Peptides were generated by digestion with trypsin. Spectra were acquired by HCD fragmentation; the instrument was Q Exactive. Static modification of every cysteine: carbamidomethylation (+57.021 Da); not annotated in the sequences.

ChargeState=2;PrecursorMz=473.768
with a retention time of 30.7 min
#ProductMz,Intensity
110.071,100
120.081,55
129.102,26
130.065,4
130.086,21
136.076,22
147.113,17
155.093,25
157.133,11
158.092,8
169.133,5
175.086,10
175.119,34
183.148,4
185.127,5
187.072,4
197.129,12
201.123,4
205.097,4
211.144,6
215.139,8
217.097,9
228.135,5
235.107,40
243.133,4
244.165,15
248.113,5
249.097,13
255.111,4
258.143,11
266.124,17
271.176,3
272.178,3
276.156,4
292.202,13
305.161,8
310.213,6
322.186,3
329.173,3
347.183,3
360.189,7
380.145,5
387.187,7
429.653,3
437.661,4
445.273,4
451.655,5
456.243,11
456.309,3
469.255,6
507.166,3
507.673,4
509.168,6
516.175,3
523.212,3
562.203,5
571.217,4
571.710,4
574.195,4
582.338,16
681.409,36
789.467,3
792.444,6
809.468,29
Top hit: HQVLFFR [firm]
Modifications: none | Elemental formula: C46H67N13O9 | Explained intensity: 47% | Cleavages seen: 6 of 6 | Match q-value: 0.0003 | Observed mass: 945.521 Da
Annotation: 110.071 imm H | 120.081 imm F | 681.409 y5 | 175.119 y1 | 809.468 y6 | 266.124 b2 | 582.338 y4 | 249.097 b2-NH3 | 305.161 y2-NH3 | 158.092 y1-NH3 | 469.255 y3 | 792.444 y6-NH3 | 228.135 internal QV | 248.113 b2-H2O | 322.186 y2 | 347.183 b3-H2O